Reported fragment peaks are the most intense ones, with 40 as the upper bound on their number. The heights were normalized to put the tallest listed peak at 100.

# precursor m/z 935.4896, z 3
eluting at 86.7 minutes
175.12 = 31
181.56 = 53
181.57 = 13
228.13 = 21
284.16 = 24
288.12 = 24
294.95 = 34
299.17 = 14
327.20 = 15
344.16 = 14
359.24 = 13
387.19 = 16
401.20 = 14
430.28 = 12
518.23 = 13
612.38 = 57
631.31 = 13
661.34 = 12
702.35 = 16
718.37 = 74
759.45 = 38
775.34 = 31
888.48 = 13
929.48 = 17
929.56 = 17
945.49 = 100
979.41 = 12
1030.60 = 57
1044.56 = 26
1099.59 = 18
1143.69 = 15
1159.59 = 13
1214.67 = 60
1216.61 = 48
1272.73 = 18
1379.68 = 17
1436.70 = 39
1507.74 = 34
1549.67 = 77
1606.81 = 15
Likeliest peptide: ATDVMLAGK[+42.0106]VAVVAGYGDVGK[+42.0106]GC[+57.0215]AAALR
Posterior probability: 0.90
Also possible: n/a
PTMs: acetylation on K9, acetylation on K21 and carbamidomethylation on C23
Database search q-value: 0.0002
Residues the ladder does not order: A1-D3, G8-K9, V10-A11, C23-A24, A26-L27
Interpreted peaks:
175.12 → y1
359.24 → y3
430.28 → y4
661.34 → y6
718.37 → y7
888.48 → y8
945.49 → y9
1044.56 → y10
1159.59 → y11
1216.61 → y12
1379.68 → y13
1436.70 → y14
1507.74 → y15
1606.81 → y16
288.12 → b3
387.19 → b4
518.23 → b5
631.31 → b6
702.35 → b7
929.48 → b9
1099.59 → b11
228.13 → internal-GK[+42.0106]
299.17 → internal-AGK[+42.0106]
327.20 → internal-GK[+42.0106]V

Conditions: Material from Saccharomyces cerevisiae was analysed. Recorded for this sample: material: cells; medium: medium lacking leucine and uracil. The proteins were cleaved with trypsin. The instrument was Orbitrap Eclipse, and the fragmentation method was HCD.